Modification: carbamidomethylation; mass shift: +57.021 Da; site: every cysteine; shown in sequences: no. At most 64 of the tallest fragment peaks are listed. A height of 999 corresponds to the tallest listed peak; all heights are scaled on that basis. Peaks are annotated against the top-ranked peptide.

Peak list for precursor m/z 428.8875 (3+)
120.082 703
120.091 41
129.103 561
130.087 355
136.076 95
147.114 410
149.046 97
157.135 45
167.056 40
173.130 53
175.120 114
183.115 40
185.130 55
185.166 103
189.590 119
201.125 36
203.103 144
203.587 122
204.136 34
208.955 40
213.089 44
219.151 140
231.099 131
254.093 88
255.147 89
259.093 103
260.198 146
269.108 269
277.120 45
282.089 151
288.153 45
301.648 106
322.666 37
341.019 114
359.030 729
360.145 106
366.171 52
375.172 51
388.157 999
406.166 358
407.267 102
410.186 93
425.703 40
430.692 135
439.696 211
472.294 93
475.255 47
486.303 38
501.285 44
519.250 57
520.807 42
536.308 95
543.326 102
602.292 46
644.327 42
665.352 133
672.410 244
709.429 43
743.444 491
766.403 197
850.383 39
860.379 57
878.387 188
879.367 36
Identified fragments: 388.157 (b3-H2O) | 120.082 (imm F) | 129.103 (y1-H2O) | 147.114 (y1) | 406.166 (b3) | 130.087 (y1-NH3) | 269.108 (b2) | 439.696 (b7 2+) | 766.403 (y6) | 878.387 (b7) | 260.198 (y2) | 203.103 (TE-CO internal) | 430.692 (b7-H2O 2+) | 665.352 (y5) | 231.099 (TE internal) | 203.587 (b3 2+) | 301.648 (b5-H2O 2+) | 259.093 (EE internal) | 407.267 (y3) | 536.308 (y4) | 860.379 (b7-H2O) | 519.250 (b4) | 366.171 (b6-H2O 2+) | 375.172 (b6 2+) | 602.292 (b5-H2O) | 277.120 (EF internal) | 213.089 (TE-H2O internal) | 204.136 (y3 2+)
Suggested sequence: HMHLTEEFLK
Estimated confidence: almost certain
Mods: none
Mass error: +5.8 ppm
Backbone bonds with an ion: 8 of 9
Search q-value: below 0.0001
Observed mass: 1283.641 Da
Order taken from the database: H1-M2

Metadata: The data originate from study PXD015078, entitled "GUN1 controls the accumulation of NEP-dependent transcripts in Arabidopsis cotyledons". The sample was sourced from Arabidopsis thaliana. The sample: strain: Col-0; genotype: wild type; material: seedlings (cotyledons); treatment: lincomycin; time: 6 days after sowing; extract: soluble protein fraction. Digested with trypsin. Instrument of acquisition: Q Exactive.